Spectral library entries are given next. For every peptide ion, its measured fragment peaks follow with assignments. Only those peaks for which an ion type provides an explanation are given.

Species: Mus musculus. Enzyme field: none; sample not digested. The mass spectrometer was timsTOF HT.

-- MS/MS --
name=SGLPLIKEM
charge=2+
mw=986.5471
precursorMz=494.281
No.,mass,relative abundance,ion
1,730.417,1000,y(6)
2,365.715,551,y(6)^2
3,407.198,535,y(3)
4,520.279,350,y(4)
5,581.368,250,b(6)
6,633.366,193,y(5)
7,452.325,169,PLIK internal
8,324.227,112,LPL internal
9,371.230,71,IKE internal
10,563.352,42,b(6)-H2O
11,258.149,41,b(3)
12,356.710,41,y(6)-H2O^2
13,422.261,28,y(7)^2
14,838.498,25,b(8)
15,279.099,22,y(2)
16,468.282,21,b(5)
17,440.285,20,a(5)
Est. probability: 99%

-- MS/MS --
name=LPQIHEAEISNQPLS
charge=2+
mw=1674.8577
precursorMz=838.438
No.,mass,relative abundance,ion
1,316.186,1000,y(3)
2,680.848,342,b(12)^2
3,1031.554,264,b(9)
4,645.326,169,y(6)
5,786.415,158,b(14)^2 M+1
6,729.874,139,b(13)^2 M+1
7,785.912,138,b(14)^2
8,918.470,131,b(8)
9,211.142,122,b(2)
10,444.245,103,y(4)
11,729.369,101,b(13)^2
12,718.390,78,b(6)
13,1361.692,76,b(12) M+1
14,339.199,73,b(3)
15,789.424,71,b(7)
16,1360.690,71,b(12)
17,829.435,69,precursor-H2O^2
18,330.139,64,SNQ internal
19,426.237,58,y(4)-H2O
20,720.871,57,b(13)-NH3^2
21,427.218,52,y(4)-NH3
22,298.175,51,y(3)-H2O
23,616.822,45,b(11)^2
24,589.348,44,b(5)
25,1232.627,44,b(11)
26,516.274,42,b(9)^2
27,219.130,42,y(2)
28,443.223,40,ISNQ internal
29,226.118,39,PQ internal
30,558.289,30,y(5)
Est. probability: 99%

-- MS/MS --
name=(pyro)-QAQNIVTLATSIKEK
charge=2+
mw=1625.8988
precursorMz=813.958
No.,mass,relative abundance,ion
1,538.264,1000,b(5)
2,776.450,423,y(7)
3,311.133,371,b(3)
4,637.331,201,b(6)
5,510.266,170,a(5)
6,404.249,132,y(3)
7,425.175,132,b(4)
8,758.447,117,y(14)^2
9,545.336,100,y(10)^2
10,805.459,100,precursor-NH3^2
11,889.540,89,y(8)
12,609.333,87,a(6)
13,705.417,85,y(6)
14,833.453,84,b(8)-H2O
15,990.567,65,y(9)
16,601.871,64,y(11)^2
17,738.380,63,b(7)
18,1089.653,63,y(10)
Est. probability: 99%

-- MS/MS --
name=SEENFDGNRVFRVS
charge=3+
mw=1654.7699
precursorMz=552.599
No.,mass,relative abundance,ion
1,720.358,1000,y(12)^2
2,655.835,463,y(11)^2
3,467.764,362,y(8)^2
4,525.277,276,y(9)^2
5,599.314,240,y(10)^2 M+1
6,711.848,240,y(12)-NH3^2
7,598.814,213,y(10)^2
8,711.352,169,y(12)-H2O^2
9,546.922,94,precursor-NH3^3
10,647.318,82,y(11)-NH3^2
11,784.878,65,y(13)^2
12,776.370,61,y(13)-NH3^2
13,546.590,42,precursor-H2O^3
14,382.228,35,y(6)^2
15,217.086,35,b(2)
16,775.874,34,b(13)^2
Est. probability: 99%